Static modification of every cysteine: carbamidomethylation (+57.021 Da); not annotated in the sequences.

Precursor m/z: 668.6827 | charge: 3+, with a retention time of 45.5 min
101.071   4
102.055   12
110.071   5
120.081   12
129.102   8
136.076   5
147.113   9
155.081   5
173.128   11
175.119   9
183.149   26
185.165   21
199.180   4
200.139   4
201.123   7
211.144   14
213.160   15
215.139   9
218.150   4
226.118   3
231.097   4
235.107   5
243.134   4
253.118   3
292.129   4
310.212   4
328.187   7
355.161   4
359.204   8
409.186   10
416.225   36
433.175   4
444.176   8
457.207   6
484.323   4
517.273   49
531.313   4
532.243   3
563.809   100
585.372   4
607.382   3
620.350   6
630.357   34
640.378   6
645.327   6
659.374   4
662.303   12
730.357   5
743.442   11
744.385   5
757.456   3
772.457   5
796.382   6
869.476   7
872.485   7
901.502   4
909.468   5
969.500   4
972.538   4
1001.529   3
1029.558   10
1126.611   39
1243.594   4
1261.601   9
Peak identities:
mz,ion
175.119,y1+
359.204,y3+
416.225,y4+
517.273,y5+
630.357,y6+
743.442,y7+
872.485,y8+
1001.529,y9+
213.160,b2+
328.187,b3+
645.327,b6+
1261.601,b12+
1243.594,b12-H2O+
185.165,a2+
433.175,internal DLGM[Oxidation]
102.055,immonium E
Candidate peptides:
1. LVDLGM[Oxidation]VGTTEEILTGPSR (99%)
PTMs: oxidation on M6
Backbone bonds with an ion: 11 of 18
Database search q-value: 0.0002
Neutral mass: 2003.026 Da
Residues whose order the peaks leave open: L1-V2, L4-M6, V7-T10, P17-S18

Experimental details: The peptides result from digestion with trypsin. For these measurements the instrument was Orbitrap Exploris 480 and fragmentation was done by HCD.